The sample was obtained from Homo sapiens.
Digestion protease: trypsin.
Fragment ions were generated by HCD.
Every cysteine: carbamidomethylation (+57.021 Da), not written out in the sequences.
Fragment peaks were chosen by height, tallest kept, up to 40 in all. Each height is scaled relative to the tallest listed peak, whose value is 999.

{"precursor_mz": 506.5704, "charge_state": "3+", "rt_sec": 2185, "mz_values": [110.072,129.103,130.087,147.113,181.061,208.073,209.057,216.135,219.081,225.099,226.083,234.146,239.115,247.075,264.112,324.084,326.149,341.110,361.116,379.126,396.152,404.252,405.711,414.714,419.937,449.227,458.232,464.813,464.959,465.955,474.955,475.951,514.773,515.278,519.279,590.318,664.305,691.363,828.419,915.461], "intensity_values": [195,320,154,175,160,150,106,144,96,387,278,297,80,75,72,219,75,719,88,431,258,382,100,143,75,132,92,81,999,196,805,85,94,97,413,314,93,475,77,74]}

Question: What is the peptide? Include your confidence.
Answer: ENDMLSHTAN(+0.98)GLSK [0.99]

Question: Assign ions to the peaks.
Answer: 147.113 [y(1)], 234.146 [y(2)], 404.252 [y(4)], 519.279 [y(5)], 590.318 [y(6)], 691.363 [y(7)], 828.419 [y(8)], 414.714 [y(8)^2], 915.461 [y(9)], 458.232 [y(9)^2], 514.773 [y(10)^2], 129.103 [y(1)-H2O], 130.087 [y(1)-NH3], 216.135 [y(2)-H2O], 405.711 [y(8)-H2O^2], 449.227 [y(9)-H2O^2], 226.083 [b(2)-H2O], 341.110 [b(3)-H2O], 219.081 [int DM-CO], 225.099 [int SH], 239.115 [int HT], 247.075 [int DM], 326.149 [int SHT], 361.116 [int NDM], 110.072 [immonium H], 515.278 [y(10)^2 13C]

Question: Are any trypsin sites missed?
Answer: None were missed.

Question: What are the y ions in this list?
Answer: y1, y2, y4, y5, y6, y7, y8, y9 and y10.

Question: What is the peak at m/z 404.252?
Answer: m/z 404.252 is y(4): the last 4 residues (GLSK), charge 1+.

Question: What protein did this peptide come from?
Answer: Methylcytosine dioxygenase TET2 (TET2, Q6N021), residues 1786 to 1799.